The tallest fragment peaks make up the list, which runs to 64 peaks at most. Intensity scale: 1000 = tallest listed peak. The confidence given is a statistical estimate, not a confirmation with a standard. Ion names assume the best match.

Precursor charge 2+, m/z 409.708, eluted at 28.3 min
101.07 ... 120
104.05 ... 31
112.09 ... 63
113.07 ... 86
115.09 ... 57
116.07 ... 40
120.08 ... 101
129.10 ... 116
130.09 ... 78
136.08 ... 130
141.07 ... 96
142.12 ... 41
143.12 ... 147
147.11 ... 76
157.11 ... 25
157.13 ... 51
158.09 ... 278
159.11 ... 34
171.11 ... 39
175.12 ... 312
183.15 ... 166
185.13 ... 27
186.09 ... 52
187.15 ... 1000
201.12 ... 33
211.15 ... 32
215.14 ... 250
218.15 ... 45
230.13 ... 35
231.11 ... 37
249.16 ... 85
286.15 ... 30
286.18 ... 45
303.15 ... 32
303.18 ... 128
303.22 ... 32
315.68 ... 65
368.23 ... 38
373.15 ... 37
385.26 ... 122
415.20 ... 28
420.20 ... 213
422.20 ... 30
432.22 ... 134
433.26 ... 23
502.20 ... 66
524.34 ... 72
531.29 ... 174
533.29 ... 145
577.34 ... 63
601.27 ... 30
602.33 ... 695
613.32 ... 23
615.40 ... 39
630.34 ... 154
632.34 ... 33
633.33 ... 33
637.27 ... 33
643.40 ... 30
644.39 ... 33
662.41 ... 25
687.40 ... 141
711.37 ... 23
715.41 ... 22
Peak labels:
147.11	y1 +K
218.15	y2 +A
502.20	b4
601.27	b5 +V
129.10	y1-H2O
130.09	y1-NH3
201.12	y2-NH3
101.07	imm Q
104.05	imm M
Top candidate: M[Oxidation]EPQVAK (fairly confident, 85%); alternatively other (doubtful, 15%)
Mods: oxidation on M1 | Monoisotopic mass: 817.4004 Da | Explained intensity: 9% | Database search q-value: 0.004 | Protein match: ATP-dependent RNA helicase (CAALFM_C703400CA, A0A1D8PRD5) | Order not shown by the fragments: M1-Q4
Another precursor seems to contribute: TLAVEGAR [z=2] - y1 175.12, b2 215.14, b3 286.18, y3 303.18, y4 432.22, y5 531.29, y6 602.33, y7 715.41

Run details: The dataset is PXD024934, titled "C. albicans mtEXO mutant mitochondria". Species: Candida albicans. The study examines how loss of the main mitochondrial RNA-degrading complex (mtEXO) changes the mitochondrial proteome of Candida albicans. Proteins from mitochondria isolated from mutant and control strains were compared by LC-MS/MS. The sample: material: isolated mitochondria; extract: FASP trypsin digest. The peptides result from digestion with trypsin. Spectra from LTQ Orbitrap Elite, fragmentation method HCD.